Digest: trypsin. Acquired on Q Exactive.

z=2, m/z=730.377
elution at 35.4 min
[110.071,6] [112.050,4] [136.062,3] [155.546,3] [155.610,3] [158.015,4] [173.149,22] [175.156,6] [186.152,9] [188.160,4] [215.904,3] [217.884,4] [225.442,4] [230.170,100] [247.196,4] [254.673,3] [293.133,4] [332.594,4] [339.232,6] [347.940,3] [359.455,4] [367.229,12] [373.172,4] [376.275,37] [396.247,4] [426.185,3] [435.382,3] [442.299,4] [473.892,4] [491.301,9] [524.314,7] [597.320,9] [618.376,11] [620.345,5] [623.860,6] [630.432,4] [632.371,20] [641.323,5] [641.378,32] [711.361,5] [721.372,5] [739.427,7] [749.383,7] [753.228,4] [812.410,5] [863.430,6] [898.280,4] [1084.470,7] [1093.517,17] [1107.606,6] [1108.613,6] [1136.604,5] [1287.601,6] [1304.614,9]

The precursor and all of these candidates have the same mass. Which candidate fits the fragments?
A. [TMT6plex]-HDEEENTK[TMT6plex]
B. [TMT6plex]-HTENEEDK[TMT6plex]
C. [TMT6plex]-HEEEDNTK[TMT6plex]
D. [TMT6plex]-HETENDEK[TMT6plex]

Choice B, [TMT6plex]-HTENEEDK[TMT6plex]. Counting the matched b and y ions gives 4 for A, 10 for B, 4 for C and 7 for D.

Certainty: confident
Labelled peaks: 110.071 -> H immonium, 230.170 -> cleaved tag, 339.232 -> a1, 367.229 -> b1, 376.275 -> y1, 491.301 -> y2, 597.320 -> b3, 620.345 -> y3, 711.361 -> b4, 721.372 -> p-H2O^2, 749.383 -> y4, 863.430 -> y5, 1084.470 -> b7, 1093.517 -> y7